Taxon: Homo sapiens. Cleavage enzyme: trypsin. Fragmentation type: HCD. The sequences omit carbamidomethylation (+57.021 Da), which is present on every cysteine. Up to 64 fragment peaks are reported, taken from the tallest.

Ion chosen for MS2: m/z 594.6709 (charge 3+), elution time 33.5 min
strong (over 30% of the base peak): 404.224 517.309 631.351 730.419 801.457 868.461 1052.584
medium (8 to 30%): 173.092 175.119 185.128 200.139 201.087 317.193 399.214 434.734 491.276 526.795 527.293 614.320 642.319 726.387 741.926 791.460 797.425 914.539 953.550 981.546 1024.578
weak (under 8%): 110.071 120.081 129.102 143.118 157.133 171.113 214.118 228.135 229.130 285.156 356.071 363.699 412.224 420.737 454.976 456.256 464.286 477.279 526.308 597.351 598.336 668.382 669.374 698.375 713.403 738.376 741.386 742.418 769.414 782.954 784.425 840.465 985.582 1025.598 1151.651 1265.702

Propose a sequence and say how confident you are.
{"AEVARAQAALAVNISAAR": 0.99}

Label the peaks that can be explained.
internal VA-CO 143.118 | internal AL-CO 157.133 | internal VA 171.113 | a(2) 173.092 | y(1) 175.119 | internal AL 185.128 | internal NI-CO 200.139 | b(2) 201.087 | internal VN 214.118 | internal NI 228.135 | y(2)-NH3 229.130 | internal AVN 285.156 | y(3) 317.193 | b(7)²⁺ 363.699 | b(8)²⁺ 399.214 | y(4) 404.224 | b(9)²⁺ 434.734 | internal EVAR 456.256 | b(10)²⁺ 491.276 | y(5) 517.309 | b(11)²⁺ 526.795 | b(5) 527.293 | y(6)-NH3 614.320 | y(6) 631.351 | b(7) 726.387 | y(7) 730.419 | y(15)²⁺ 741.926 | y(16)-NH3²⁺ 782.954 | y(8)-NH3 784.425 | y(16)²⁺ 791.460 | b(8) 797.425 | y(8) 801.457 | a(9) 840.465 | b(9) 868.461 | y(9) 914.539 | a(10) 953.550 | b(10) 981.546 | y(10) 985.582 | b(11) 1052.584 | b(12) 1151.651 | b(13) 1265.702

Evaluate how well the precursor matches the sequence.
Error in ppm: +0.1 (calculated m/z 594.6709).